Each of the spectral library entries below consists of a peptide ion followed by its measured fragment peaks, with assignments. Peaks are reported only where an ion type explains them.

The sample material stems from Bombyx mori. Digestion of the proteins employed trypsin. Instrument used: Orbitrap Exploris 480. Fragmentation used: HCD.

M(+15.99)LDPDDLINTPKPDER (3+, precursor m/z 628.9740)
- 175.119/66 <y1>
- 197.129/39 <b2-CH4SO>
- 233.132/94 <a2>
- 261.128/44 <b2>
- 304.162/100 <y2>
- 312.156/31 <b3-CH4SO>
- 376.154/38 <b3>
- 516.243/43 <y4>
- 741.391/81 <y6>
- 755.383/51 <y13^2+>
- 812.898/17 <y14^2+>
- 842.443/32 <y7>
- 956.485/74 <y8>
- 1069.567/32 <y9>
Certainty: 99%

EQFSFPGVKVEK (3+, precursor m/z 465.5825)
- 147.113/27 <y1>
- 240.099/35 <b2-H2O>
- 254.151/10 <int. PGV>
- 258.110/8 <b2>
- 276.158/13 <y2>
- 369.730/10 <y7-H2O^2+>
- 375.226/9 <y3>
- 378.736/100 <y7^2+>
- 382.247/12 <int. PGVK>
- 452.270/16 <y8^2+>
- 481.314/12 <int. PGVKV>
- 503.318/14 <y4>
- 610.357/15 <int. PGVKVE>
- 659.405/29 <y6>
- 756.464/83 <y7>
Certainty: 99%

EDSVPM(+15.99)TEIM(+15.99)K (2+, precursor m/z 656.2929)
- 147.113/10 <y1>
- 217.082/6 <a2>
- 227.067/19 <b2-H2O>
- 245.078/21 <b2>
- 294.149/10 <y2>
- 314.099/65 <b3-H2O>
- 332.110/37 <b3>
- 346.144/4 <int. PM(+15.99)T>
- 407.234/7 <y3>
- 409.210/25 <y7-CH4SO^2+>
- 413.167/8 <b4-H2O>
- 441.210/52 <y7^2+>
- 475.185/12 <int. PM(+15.99)TE>
- 573.327/5 <y5-CH4SO>
- 588.271/13 <int. PM(+15.99)TEI>
- 637.326/11 <y5>
- 720.362/6 <y6-CH4SO>
- 784.356/7 <y6>
- 817.414/100 <y7-CH4SO>
- 863.394/7 <y7-H2O>
- 881.413/88 <y7>
Certainty: 99%

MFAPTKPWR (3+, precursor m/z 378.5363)
- 120.081/82 <F immonium>
- 141.103/14 <int. AP-CO>
- 158.095/6 <y1-NH3>
- 169.098/11 <int. AP>
- 171.113/19 <int. PT-CO>
- 175.119/40 <y1>
- 191.118/30 <int. FA-CO>
- 199.108/18 <int. PT>
- 219.113/9 <int. FA>
- 229.630/15 <y3^2+>
- 251.122/63 <a2>
- 270.146/3 <int. APT>
- 279.117/12 <b2>
- 284.141/5 <int. PW>
- 293.676/9 <y4^2+>
- 327.205/10 <int. PTK>
- 350.155/4 <b3>
- 361.200/10 <y2>
- 392.728/89 <y6^2+>
- 428.248/22 <y7^2+>
- 441.226/10 <y3-NH3>
- 458.252/100 <y3>
- 586.346/36 <y4>
- 687.396/65 <y5>
- 767.429/4 <y6-NH3>
- 784.448/51 <y6>
Certainty: 99%